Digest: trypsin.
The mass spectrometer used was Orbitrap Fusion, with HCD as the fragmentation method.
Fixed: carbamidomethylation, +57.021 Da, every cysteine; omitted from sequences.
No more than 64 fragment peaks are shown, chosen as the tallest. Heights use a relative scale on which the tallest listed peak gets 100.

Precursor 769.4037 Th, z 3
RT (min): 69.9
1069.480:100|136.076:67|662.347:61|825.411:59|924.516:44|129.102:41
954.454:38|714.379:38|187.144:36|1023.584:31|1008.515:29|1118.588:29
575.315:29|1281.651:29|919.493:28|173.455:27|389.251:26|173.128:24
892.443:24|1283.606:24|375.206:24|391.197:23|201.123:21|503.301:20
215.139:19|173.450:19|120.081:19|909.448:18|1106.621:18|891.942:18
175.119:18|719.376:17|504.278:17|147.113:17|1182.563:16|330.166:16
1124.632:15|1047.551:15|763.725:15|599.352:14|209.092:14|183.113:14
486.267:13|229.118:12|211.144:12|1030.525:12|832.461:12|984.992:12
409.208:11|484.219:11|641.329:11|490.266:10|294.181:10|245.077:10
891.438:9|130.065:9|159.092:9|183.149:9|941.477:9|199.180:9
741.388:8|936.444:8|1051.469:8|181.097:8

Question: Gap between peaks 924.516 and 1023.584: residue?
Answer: The peaks are 99.068 apart, matching valine (V) with residue mass 99.068.

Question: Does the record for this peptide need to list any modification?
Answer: No modification to report.

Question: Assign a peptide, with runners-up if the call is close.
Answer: SKGNVIDPLVTIDEYSADTLR - 0.99

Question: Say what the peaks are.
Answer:
y9 1069.480
imm. Y 136.076
y6 662.347
y7 825.411
b9 924.516
y8 954.454
b7 714.379
int(TI-28) 187.144
b10 1023.584
y18-18^2+ 1008.515
y5 575.315
y3 389.251
int(VT-28) 173.128
y11 1283.606
int(VT) 201.123
int(TI) 215.139
b11-18 1106.621
y1 175.119
y4 504.278
y10 1182.563
int(TID) 330.166
b11 1124.632
precursor-17^3+ 763.725
b6 599.352
int(VT-18) 183.113
b5 486.267
int(ID) 229.118
int(PL) 211.144
int(DE) 245.077
int(PL-28) 183.149
y8-18 936.444
y9-18 1051.469

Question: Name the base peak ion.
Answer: The peak at m/z 1069.480 is y9: the last 9 residues (DEYSADTLR), charge 1+.

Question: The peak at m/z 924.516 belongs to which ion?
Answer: You are looking at b9 at m/z 924.516, which corresponds to the first 9 residues (SKGNVIDPL), charge 1+.